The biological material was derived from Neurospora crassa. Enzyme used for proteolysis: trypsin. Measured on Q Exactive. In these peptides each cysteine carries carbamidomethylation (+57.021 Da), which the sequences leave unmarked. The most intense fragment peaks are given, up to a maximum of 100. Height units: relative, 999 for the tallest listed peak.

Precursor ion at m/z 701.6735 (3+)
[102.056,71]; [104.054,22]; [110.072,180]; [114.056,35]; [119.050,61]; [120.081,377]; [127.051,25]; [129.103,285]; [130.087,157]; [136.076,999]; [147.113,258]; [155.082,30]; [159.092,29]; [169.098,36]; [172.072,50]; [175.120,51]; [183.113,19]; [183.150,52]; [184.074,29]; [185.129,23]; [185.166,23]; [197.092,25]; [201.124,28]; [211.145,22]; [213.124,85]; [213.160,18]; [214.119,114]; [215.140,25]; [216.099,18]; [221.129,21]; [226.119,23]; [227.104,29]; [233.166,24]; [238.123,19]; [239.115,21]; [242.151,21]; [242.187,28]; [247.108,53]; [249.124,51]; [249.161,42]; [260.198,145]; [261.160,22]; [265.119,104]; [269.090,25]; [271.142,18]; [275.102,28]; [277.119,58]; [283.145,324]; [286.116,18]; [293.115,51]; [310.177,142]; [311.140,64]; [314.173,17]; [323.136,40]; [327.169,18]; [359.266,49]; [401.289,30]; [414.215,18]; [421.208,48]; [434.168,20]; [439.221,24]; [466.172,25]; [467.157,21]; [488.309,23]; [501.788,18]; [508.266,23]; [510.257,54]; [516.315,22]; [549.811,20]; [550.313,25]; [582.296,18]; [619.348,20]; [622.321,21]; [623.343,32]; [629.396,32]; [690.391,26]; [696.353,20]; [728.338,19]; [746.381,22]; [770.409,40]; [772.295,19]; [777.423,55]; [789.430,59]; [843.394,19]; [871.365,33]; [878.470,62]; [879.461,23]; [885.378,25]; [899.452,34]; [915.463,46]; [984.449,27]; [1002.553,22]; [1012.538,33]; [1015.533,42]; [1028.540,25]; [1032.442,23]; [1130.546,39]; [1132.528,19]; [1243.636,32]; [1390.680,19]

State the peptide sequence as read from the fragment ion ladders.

The precursor has m/z 701.6735 and charge 3+, which gives a neutral mass of 2101.999 Da.

y series from the C-terminal end, starting value H2O + H+ (19.018):
y1 147.113: +128.095 = K
y2 260.198: +113.085 = L/I
y3 359.266: +99.068 = V
y4 488.309: +129.043 = E
y5 619.348: +131.039 = M
y6 690.391: +71.043 = A
y7 777.423: +87.032 = S
y8 878.470: +101.047 = T
y9 1015.533: +137.063 = H
y10 1130.546: +115.013 = D
y11 1243.636: +113.090 = L/I
Last y ion to whole peptide (MH+): 859.37 = a gap, left open

We read the b series from the N-terminus, starting from a proton (1.007):
b1 114.056: +113.049 = A with the terminal +42.01
b2 213.124: +99.068 = V
b3 327.169: +114.045 = N

Across the two ladders, b 327.169 to the complement of y 1243.636: 533.21 = a gap, left open

So far the sequence reads [Acetyl]-AVN{533.21}LDHTSAMEVLK, with masses in place of the unread parts. L stands for leucine or isoleucine, which have the same mass.

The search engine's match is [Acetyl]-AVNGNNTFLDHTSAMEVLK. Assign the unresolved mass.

533.21: GNNTF, 533.223 by calculation
Whole peptide: calculated 2102.010 Da, measured 2101.999.

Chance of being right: 99%
Interpreted peaks: 147.113 is y1, 260.198 is y2, 359.266 is y3, 488.309 is y4, 619.348 is y5, 310.177 is y5²⁺, 690.391 is y6, 777.423 is y7, 878.470 is y8, 1015.533 is y9, 508.266 is y9²⁺, 1130.546 is y10, 1243.636 is y11, 622.321 is y11²⁺, 746.381 is y13²⁺, 114.056 is b1, 213.124 is b2, 327.169 is b3, 129.103 is y1-H2O, 130.087 is y1-NH3, 242.187 is y2-H2O, 185.129 is a2, 271.142 is VNG internal, 286.116 is NGN internal, 102.056 is Imm-E, 104.054 is Imm-M, 110.072 is Imm-H, 120.081 is Imm-F